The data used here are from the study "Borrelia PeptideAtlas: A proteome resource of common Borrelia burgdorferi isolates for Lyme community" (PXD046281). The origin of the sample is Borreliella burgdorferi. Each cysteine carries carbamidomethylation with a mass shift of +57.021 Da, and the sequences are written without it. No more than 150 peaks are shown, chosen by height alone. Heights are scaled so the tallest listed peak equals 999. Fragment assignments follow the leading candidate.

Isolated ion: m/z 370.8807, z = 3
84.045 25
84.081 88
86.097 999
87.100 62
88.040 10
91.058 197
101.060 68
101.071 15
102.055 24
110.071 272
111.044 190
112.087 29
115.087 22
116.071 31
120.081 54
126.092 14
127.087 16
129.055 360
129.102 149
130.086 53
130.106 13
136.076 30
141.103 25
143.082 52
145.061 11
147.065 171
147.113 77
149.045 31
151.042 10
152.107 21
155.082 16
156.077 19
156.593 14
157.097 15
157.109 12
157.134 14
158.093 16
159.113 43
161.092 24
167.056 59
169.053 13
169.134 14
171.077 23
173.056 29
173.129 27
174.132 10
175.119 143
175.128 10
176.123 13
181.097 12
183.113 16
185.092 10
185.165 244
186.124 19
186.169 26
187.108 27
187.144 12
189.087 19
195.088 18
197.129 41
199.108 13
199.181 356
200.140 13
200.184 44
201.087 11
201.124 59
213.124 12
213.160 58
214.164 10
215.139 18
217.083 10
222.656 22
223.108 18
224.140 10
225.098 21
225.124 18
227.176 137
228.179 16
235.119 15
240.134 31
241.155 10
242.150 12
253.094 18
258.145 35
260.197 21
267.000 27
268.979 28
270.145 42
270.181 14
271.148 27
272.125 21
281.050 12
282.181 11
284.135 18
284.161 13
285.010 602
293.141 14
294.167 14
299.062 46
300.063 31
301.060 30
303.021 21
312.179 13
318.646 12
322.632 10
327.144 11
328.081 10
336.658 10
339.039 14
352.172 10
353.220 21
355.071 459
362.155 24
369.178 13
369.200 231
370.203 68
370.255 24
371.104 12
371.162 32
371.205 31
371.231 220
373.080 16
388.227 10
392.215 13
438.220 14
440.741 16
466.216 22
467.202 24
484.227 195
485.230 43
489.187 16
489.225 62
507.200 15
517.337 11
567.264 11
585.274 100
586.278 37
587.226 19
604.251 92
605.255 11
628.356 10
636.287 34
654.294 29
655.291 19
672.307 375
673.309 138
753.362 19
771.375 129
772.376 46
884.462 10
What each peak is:
175.119,y1
312.179,y2
156.593,y2 2+
369.200,y3
484.227,y4
585.274,y5
293.141,y5 2+
672.307,y6
336.658,y6 2+
771.375,y7
884.462,y8
227.176,b2
157.109,y1-H2O
158.093,y1-NH3
294.167,y2-H2O
352.172,y3-NH3
466.216,y4-H2O
467.202,y4-NH3
567.264,y5-H2O
284.135,y5-H2O 2+
654.294,y6-H2O
753.362,y7-H2O
199.181,a2
145.061,internal N[Deamidated]G-CO
159.113,internal VS-CO
161.092,internal ST-CO
171.077,internal ST-H2O
173.056,internal N[Deamidated]G
185.165,internal LV-CO
187.108,internal VS
189.087,internal ST
195.088,internal GH
213.160,internal LV
217.083,internal TN[Deamidated]
86.097,Imm-L/I
110.071,Imm-H
112.087,Imm-R-NH3
87.100,Imm-L/I M+1
176.123,y1 M+1
186.169,internal LV-CO M+1
200.184,a2 M+1
214.164,internal LV M+1
228.179,b2 M+1
370.203,y3 M+1
485.230,y4 M+1
586.278,y5 M+1
655.291,y6-H2O M+1
673.309,y6 M+1
772.376,y7 M+1
Assignment: LLLVSTN[Deamidated]GHR
Certainty: 0.99
Next best: none close
Modified residues: deamidation on N7
Chemical formula: C48H83N15O15
Calculated monoisotopic mass: 1109.6193 Da
Explained intensity: 48%
Backbone bonds with an ion: 8 of 9